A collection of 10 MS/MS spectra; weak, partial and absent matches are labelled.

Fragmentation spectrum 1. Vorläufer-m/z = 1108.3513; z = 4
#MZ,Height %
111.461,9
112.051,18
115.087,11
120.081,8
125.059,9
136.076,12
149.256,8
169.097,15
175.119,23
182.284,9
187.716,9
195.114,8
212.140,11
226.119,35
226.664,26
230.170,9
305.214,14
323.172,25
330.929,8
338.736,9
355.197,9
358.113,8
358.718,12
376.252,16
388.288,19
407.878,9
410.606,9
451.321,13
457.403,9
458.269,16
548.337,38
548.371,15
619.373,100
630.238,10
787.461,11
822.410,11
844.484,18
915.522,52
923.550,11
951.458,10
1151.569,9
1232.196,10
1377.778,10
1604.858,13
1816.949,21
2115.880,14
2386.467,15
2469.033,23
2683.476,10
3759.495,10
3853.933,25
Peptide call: (+304.21)-ATAAPAGAPPQPQDLEFTK(+304.21)LPN(+0.98)GLVIASLENYSPVSR selected as M+1
Confidence: fairly high
Fragment ions:
120.08 → imm F
136.08 → imm Y
169.10 → internal-AP
175.12 → y1
195.11 → internal-PP
226.12 → internal-PQ
305.21 → cleaved tag
323.17 → internal-PPQ
376.25 → b1
458.27 → y4
548.34 → b3
619.37 → b4
787.46 → b6
822.41 → y7
844.48 → b7
915.52 → b8
951.46 → y8
1151.57 → y10
1232.20 → y20^2
1604.86 → y15
1816.95 → y17

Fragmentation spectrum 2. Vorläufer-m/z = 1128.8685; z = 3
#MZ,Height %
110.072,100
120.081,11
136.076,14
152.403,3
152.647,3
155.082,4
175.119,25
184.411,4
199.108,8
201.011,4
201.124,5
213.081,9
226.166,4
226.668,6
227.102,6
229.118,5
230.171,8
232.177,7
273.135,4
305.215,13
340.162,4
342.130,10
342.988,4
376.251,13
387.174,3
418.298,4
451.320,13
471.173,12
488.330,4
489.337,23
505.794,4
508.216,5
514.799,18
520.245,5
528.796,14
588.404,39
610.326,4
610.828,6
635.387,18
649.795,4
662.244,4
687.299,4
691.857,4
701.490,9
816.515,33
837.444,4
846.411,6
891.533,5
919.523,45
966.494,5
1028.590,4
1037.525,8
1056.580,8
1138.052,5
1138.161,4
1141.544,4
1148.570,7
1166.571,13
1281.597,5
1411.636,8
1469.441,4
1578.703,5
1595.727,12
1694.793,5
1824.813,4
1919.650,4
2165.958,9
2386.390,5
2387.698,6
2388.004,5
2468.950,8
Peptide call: (+304.21)-ALVLDCHYPEDEVGQEDEAESDIFSIR selected as M+1
Confidence: high
Fragment ions:
110.07 → imm H
120.08 → imm F
136.08 → imm Y
175.12 → y1
199.11 → internal-PE-CO
201.12 → internal-SI
227.10 → internal-PE
229.12 → internal-LD
305.22 → cleaved tag
342.13 → internal-PED
376.25 → b1
471.17 → internal-PEDE
489.34 → b2
528.80 → b7^2
588.40 → b3
610.33 → b8^2
610.83 → b8^2 M+1
635.39 → y5
701.49 → b4
816.52 → b5
837.44 → y7
891.53 → a6
919.52 → b6
966.49 → y8
1028.59 → a7
1037.53 → y9
1056.58 → b7
1148.57 → y10-H2O
1166.57 → y10
1281.60 → y11
1578.70 → y14-NH3
1595.73 → y14
1694.79 → y15

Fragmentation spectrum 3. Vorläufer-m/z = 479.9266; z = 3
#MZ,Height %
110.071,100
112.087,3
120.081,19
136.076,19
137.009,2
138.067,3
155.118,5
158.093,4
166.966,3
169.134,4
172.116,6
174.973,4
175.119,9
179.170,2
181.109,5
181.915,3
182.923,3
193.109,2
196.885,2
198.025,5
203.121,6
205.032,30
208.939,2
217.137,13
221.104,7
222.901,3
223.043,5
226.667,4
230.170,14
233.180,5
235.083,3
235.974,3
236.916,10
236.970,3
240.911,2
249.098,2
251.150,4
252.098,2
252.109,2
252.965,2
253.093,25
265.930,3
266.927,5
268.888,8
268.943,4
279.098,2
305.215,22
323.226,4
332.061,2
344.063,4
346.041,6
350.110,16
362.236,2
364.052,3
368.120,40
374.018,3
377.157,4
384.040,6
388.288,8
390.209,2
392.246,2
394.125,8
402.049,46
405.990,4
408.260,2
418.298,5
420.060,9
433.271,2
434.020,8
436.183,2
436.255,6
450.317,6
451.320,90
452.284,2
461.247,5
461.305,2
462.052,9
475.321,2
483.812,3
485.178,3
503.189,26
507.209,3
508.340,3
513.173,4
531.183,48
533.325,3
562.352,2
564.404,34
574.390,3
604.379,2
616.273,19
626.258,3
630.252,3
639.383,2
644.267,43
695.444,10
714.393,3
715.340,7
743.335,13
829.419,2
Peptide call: HDDYLVMLK(+304.21)
Confidence: high
Fragment ions:
110.07 → imm H
136.08 → imm Y
235.08 → b2-H2O
253.09 → b2
279.10 → internal-DY
305.22 → cleaved tag
350.11 → b3-H2O
368.12 → b3
394.13 → internal-DDY
451.32 → y1
503.19 → a4
507.21 → internal-DDYL
513.17 → b4-H2O
531.18 → b4
564.40 → y2
616.27 → a5
626.26 → b5-H2O
644.27 → b5
695.44 → y3
715.34 → a6
743.34 → b6

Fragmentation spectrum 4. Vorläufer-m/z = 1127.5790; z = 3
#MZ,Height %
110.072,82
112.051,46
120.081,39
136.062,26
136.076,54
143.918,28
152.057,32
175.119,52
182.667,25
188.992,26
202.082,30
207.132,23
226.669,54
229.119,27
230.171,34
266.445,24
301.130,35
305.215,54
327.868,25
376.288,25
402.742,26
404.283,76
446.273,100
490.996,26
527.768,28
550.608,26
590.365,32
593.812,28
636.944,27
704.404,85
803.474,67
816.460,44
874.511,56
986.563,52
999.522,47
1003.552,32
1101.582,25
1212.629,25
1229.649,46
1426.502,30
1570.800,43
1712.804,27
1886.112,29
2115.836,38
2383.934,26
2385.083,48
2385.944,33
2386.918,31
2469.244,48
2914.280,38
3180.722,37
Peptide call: (+304.21)-VWNVAENSYVETLFGHQDAVAALDALSR selected as M+1
Confidence: fairly high
Other possibilities: (+304.21)-VWNVAEN(+0.98)SYVETLFGHQDAVAALDALSR [very low]
The 1 Da shift has two readings: isotope or deamidation.
Fragment ions (best match):
110.07 → imm H
120.08 → imm F
136.08 → imm Y
175.12 → y1
202.08 → internal-NS
229.12 → internal-VE
301.13 → internal-WN
305.22 → cleaved tag
376.29 → a1
404.28 → b1
446.27 → y4
590.37 → b2
704.40 → b3
803.47 → b4
816.46 → y8
874.51 → b5
986.56 → y10
1003.55 → b6
1101.58 → y11
1212.63 → y12-NH3
1229.65 → y12
1570.80 → y15

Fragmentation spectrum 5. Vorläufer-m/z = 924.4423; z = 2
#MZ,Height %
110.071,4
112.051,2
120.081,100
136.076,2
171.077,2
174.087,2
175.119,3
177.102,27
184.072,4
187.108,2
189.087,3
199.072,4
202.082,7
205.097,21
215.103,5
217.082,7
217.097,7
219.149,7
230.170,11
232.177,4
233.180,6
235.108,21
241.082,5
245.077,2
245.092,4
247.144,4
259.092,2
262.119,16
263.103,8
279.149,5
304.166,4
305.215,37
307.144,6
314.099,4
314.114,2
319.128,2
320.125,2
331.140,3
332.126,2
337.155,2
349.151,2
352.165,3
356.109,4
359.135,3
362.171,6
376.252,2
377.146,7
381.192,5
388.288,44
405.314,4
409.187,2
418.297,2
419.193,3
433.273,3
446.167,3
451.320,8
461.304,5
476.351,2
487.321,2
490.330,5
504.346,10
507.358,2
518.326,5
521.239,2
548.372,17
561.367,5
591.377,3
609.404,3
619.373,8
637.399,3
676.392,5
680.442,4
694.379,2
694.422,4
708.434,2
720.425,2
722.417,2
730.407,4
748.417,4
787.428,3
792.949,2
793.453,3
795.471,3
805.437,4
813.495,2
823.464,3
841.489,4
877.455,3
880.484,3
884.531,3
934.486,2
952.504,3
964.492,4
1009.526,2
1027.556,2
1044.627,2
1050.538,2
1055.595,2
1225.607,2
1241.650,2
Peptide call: not identified

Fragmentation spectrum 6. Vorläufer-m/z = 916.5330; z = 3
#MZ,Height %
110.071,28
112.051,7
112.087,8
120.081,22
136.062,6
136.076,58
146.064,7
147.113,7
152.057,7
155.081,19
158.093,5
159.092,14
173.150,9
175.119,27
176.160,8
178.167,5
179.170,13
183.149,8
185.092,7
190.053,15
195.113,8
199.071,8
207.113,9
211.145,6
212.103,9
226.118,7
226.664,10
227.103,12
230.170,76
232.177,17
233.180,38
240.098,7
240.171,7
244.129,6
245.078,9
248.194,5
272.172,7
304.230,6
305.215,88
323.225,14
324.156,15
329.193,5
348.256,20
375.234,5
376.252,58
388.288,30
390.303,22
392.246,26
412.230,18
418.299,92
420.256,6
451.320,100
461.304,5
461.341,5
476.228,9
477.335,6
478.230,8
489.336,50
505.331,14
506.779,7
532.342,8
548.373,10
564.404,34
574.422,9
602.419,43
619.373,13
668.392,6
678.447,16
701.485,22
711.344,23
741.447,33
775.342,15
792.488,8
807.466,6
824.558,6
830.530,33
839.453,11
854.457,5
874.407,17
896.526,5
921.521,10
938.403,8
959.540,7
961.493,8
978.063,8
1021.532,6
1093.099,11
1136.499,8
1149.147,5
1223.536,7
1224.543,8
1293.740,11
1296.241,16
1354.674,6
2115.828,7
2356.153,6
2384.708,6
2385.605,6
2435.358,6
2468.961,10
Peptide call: (+304.21)-ALIVEPSRELAEQTLNNIK(+304.21) selected as M+1
Confidence: medium
Other possibilities: (+304.21)-ALIVEPSRELAEQTLN(+0.98)NIK(+304.21) [very low]
The 1 Da shift has two readings: isotope or deamidation.
Fragment ions (best match):
112.09 → imm R-NH3
305.22 → cleaved tag
348.26 → a1
376.25 → b1
451.32 → y1
461.34 → a2
489.34 → b2
564.40 → y2
574.42 → a3
602.42 → b3
678.45 → y3
701.49 → b4
792.49 → y4
830.53 → b5
921.52 → b14^2
978.06 → b15^2

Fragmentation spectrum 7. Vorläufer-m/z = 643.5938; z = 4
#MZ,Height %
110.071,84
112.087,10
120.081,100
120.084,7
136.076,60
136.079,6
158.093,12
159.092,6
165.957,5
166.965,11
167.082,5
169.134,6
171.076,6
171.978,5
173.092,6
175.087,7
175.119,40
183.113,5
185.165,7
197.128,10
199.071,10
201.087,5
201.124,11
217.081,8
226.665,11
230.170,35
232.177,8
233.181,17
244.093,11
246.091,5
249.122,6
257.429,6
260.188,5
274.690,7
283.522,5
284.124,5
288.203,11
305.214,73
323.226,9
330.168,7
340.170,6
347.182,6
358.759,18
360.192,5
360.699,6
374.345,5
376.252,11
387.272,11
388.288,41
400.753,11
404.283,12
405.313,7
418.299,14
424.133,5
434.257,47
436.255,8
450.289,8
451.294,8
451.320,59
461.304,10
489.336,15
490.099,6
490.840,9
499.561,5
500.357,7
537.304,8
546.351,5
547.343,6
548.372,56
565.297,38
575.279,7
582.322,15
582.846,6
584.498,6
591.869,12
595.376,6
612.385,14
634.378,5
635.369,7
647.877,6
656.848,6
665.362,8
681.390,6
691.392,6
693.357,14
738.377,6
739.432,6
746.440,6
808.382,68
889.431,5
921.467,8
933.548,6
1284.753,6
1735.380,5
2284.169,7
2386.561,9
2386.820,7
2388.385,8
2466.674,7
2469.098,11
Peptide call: (+304.21)-EMQDLSEFCSDK(+304.21)PK(+304.21) selected as M+2
Confidence: high
Fragment ions:
120.08 → imm F
274.69 → y2^2
305.21 → cleaved tag
330.17 → internal-LSE
434.26 → b1
451.32 → y1
490.84 → y3^2
537.30 → a2
548.37 → y2
565.30 → b2
591.87 → y5^2
635.37 → internal-SDK(+304.21)
665.36 → a3
693.36 → b3
738.38 → internal-CSDK(+304.21)
808.38 → b4
921.47 → b5

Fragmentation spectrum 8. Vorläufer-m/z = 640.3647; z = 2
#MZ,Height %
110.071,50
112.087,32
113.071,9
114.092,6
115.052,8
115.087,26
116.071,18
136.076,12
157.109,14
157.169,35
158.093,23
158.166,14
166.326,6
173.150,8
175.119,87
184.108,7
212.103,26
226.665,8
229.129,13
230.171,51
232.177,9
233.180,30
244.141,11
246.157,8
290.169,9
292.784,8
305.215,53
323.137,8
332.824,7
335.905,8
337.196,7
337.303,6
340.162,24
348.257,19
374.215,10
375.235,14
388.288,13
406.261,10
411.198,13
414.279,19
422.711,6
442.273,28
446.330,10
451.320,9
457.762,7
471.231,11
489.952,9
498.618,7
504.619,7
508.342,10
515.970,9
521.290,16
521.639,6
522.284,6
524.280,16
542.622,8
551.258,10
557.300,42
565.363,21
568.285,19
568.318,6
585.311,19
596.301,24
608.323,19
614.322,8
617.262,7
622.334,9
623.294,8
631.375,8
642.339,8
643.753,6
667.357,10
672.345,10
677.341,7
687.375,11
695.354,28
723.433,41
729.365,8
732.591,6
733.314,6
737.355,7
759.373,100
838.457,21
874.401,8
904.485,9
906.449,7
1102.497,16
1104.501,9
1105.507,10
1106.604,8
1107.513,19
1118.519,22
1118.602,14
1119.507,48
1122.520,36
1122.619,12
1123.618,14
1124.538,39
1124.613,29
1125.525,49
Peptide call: (+304.21)-HN(+0.98)GTGGK(+304.21)
Confidence: medium
Fragment ions:
110.07 → imm H
305.22 → cleaved tag
414.28 → a1
442.27 → b1
451.32 → y1
508.34 → y2
557.30 → b2
565.36 → y3
614.32 → b3
723.43 → y5
838.46 → y6

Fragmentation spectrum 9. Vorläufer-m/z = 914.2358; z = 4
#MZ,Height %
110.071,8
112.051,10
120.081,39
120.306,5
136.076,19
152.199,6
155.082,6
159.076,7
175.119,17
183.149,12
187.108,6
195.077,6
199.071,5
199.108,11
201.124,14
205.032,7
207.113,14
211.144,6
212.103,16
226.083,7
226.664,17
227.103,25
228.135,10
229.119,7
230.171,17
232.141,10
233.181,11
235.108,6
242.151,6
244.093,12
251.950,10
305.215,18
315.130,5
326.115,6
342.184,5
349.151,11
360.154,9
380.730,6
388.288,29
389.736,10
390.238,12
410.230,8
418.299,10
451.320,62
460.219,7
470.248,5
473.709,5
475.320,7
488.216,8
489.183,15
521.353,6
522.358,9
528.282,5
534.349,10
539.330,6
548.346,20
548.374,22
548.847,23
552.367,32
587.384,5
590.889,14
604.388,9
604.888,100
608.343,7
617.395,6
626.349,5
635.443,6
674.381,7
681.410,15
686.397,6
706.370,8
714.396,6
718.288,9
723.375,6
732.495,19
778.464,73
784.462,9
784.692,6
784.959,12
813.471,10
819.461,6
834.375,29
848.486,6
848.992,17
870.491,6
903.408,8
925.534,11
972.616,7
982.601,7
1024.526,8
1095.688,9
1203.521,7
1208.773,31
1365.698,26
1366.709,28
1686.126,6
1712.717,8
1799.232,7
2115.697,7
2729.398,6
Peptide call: (+304.21)-MK(+304.21)NLIPFDQM(+15.99)TIEDLN(+0.98)EAFPETK(+304.21)
Confidence: low
Other possibilities: (+304.21)-MK(+304.21)NLIPFDQM(+15.99)TIEDLNEAFPETK(+304.21) selected as M+1 [very low]; (+304.21)-MK(+304.21)NLIPFDQ(+0.98)M(+15.99)TIEDLNEAFPETK(+304.21) [very low]
The 1 Da shift has two readings: isotope or deamidation.
Fragment ions (best match):
120.08 → imm F
305.22 → cleaved tag
360.15 → internal-PFD
380.73 → y4-H2O^2
389.74 → y4^2
451.32 → y1
488.22 → internal-PFDQ
548.35 → b4^2
548.85 → b4^2 M+1
552.37 → y2
604.89 → b5^2
681.41 → y3
778.46 → y4
784.46 → b8^2
784.96 → b8^2 M+1
848.49 → b9^2
925.53 → y5
982.60 → b3
1095.69 → b4
1208.77 → b5
2729.40 → b18

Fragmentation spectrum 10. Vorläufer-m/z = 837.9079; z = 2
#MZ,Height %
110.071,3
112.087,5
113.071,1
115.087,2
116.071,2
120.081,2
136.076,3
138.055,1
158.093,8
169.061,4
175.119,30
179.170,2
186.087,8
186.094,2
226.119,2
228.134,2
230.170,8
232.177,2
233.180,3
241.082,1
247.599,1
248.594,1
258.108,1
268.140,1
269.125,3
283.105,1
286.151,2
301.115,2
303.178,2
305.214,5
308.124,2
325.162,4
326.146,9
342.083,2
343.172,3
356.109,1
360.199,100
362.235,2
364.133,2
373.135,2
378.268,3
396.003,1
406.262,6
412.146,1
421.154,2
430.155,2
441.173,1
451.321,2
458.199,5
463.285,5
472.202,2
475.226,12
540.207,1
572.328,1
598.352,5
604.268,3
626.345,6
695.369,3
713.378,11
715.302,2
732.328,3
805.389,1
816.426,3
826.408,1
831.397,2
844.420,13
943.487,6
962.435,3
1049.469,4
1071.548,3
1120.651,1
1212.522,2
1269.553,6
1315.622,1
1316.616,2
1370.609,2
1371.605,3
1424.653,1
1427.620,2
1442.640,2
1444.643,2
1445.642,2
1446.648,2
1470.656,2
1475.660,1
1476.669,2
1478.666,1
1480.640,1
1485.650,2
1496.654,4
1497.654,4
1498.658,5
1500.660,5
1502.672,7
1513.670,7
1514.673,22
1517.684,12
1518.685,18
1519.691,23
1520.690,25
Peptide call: (+304.21)-TGYSMVQEN(+0.98)GQR
Confidence: high
Fragment ions:
112.09 → imm R-NH3
136.08 → imm Y
158.09 → y1-NH3
175.12 → y1
186.09 → internal-GQ
228.13 → internal-VQ
258.11 → internal-QE
286.15 → y2-NH3
301.12 → internal-N(+0.98)GQ
303.18 → y2
305.21 → cleaved tag
308.12 → internal-GYS
343.17 → y3-NH3
360.20 → y3
373.14 → internal-QEN(+0.98)
378.27 → a1
406.26 → b1
430.16 → internal-QEN(+0.98)G
458.20 → y4-NH3
463.29 → b2
472.20 → internal-VQEN(+0.98)
475.23 → y4
598.35 → a3
604.27 → y5
626.35 → b3
695.37 → b4-H2O
713.38 → b4
715.30 → y6-NH3
732.33 → y6
816.43 → a5
826.41 → b5-H2O
831.40 → y7
844.42 → b5
943.49 → b6
962.44 → y8
1049.47 → y9
1071.55 → b7
1212.52 → y10
1269.55 → y11
1315.62 → b9

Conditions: The sample material stems from Homo sapiens. Experimental condition: strain: LNCaP; material: nuclear lysate. Digestion enzyme: trypsin. Spectra were acquired by HCD fragmentation; the instrument was Orbitrap Exploris 480.